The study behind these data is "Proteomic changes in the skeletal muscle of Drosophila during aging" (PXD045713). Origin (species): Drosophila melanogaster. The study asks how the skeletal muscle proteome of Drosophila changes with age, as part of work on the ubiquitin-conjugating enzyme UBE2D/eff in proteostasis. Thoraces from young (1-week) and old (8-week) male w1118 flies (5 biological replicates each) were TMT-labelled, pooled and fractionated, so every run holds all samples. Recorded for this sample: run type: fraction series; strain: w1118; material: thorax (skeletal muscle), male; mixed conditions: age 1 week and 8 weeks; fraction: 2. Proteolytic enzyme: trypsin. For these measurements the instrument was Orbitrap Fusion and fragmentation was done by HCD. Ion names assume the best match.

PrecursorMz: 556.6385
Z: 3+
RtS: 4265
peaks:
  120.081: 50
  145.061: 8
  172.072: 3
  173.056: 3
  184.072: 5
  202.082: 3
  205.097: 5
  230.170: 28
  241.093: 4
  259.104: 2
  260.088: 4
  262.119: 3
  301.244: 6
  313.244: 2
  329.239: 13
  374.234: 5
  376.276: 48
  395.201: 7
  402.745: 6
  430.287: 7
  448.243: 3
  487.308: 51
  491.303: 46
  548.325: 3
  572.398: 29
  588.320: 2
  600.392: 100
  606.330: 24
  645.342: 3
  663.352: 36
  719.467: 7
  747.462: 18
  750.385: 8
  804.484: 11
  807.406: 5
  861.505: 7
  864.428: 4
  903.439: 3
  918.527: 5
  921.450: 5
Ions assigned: {"600.392": "b4+", "487.308": "b3+", "120.081": "immonium F", "376.276": "y1+", "491.303": "y2+", "663.352": "y4+", "572.398": "a4+", "230.170": "tag ion", "606.330": "y3+", "747.462": "b5+", "329.239": "b1+", "804.484": "b6+", "750.385": "y5+", "145.061": "int(GS)", "430.287": "b2+", "395.201": "y6-H2O++", "719.467": "a5+", "861.505": "b7+", "301.244": "a1+", "921.450": "y8+", "184.072": "int(GGS-H2O)", "205.097": "int(FG)", "918.527": "b8+", "807.406": "y6+", "864.428": "y7+", "260.088": "int(SGD)", "262.119": "int(FGG)", "172.072": "int(GGG)", "202.082": "int(GGS)", "903.439": "y8-H2O+", "645.342": "y4-H2O+", "173.056": "int(GD)", "588.320": "y3-H2O+", "259.104": "int(GGGS)"}
Top candidate: (tmt)-VTGLFGGGSGDDK(tmt)
P(correct): 99%
Intensity explained: 96%; Cleavages seen: 12 of 12; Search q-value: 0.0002; Protein match: MICOS complex subunit Mic60 (Mitofilin, P91928); Position in protein: 154-166; Species: Drosophila melanogaster; Residues the ladder does not order: none